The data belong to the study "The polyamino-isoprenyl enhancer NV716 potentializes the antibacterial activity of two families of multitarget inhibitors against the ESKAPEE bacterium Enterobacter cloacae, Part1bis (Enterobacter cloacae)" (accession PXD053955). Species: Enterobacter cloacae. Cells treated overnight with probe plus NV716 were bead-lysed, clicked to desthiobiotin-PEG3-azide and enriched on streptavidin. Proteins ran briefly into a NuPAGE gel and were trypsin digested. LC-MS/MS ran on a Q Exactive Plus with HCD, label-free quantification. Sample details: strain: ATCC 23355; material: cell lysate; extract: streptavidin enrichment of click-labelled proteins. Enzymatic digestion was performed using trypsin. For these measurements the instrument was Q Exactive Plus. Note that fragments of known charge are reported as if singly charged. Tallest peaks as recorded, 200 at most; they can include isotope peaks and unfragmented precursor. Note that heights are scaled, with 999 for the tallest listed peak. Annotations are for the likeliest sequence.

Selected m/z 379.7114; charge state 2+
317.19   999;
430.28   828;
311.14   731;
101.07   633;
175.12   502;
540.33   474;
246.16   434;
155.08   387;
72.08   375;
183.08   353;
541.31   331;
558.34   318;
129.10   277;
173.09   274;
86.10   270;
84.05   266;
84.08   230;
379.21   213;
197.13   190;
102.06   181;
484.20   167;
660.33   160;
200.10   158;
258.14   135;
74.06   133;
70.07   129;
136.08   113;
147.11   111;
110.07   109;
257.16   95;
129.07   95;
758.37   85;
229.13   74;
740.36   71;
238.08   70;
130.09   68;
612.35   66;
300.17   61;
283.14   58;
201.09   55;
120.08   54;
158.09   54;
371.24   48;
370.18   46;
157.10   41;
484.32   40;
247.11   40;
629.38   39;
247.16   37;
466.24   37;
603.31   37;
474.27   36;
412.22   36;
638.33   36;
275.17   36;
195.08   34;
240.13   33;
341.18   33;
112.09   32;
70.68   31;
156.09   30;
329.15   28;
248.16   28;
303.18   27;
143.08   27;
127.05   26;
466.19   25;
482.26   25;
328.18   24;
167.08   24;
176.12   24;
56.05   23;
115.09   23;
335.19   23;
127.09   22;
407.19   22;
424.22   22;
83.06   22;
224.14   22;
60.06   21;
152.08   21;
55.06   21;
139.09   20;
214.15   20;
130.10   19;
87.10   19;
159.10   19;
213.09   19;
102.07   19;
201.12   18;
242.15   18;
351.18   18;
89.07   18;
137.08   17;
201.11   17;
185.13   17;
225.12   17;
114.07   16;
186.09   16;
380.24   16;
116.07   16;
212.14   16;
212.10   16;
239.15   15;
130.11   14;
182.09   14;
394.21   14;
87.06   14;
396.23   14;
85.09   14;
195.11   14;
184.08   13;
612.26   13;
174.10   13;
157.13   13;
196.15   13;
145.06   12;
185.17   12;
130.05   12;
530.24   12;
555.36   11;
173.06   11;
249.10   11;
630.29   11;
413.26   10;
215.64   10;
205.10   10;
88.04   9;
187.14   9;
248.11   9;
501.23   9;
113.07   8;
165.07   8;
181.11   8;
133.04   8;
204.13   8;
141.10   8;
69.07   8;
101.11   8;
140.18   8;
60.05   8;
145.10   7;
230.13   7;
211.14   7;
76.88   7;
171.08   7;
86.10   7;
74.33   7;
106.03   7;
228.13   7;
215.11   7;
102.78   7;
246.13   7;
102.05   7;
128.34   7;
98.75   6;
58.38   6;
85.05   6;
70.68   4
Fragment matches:
* 84.05 = imm. E-H2O
* 85.05 = imm. E-H2O iso1
* 86.10 = imm. L/I
* 87.10 = imm. L/I iso1
* 101.07 = imm. Q
* 102.06 = a1
* 112.09 = imm. R-NH3
* 115.09 = int(AA-CO)
* 143.08 = int(AA)
* 157.13 = int(LA-CO)
* 158.09 = y1-NH3
* 173.09 = a2
* 174.10 = a2 iso1
* 175.12 = y1
* 176.12 = y1 iso1
* 183.08 = b2-H2O
* 184.08 = b2-H2O iso1
* 185.13 = int(LA)
* 200.10 = int(AQ)
* 201.09 = b2
* 201.11 = int(AQ) iso1
* 214.15 = int(QL-CO)
* 215.64 = y4++
* 229.13 = y2-NH3
* 230.13 = y2-NH3 iso1
* 242.15 = int(QL)
* 246.16 = y2
* 247.16 = y2 iso1
* 300.17 = y3-NH3
* 311.14 = b3-H2O
* 317.19 = y3
* 329.15 = b3
* 413.26 = y4-NH3
* 424.22 = b4-H2O
* 430.28 = y4
* 541.31 = y5-NH3
* 558.34 = y5
* 612.35 = y6-NH3
* 629.38 = y6
ID: EAQLAAR - 0.99
Modifications: none | Chemical formula: C31H55N11O11 | Calculated monoisotopic mass: 757.4083 Da | Precursor mass error: -0.0 ppm | Intensity explained: 56% | From protein: Arginine--tRNA ligase (argS, A0ABD0BUD5) | Species: Enterobacter cloacae | Order not fixed by the main ion series: none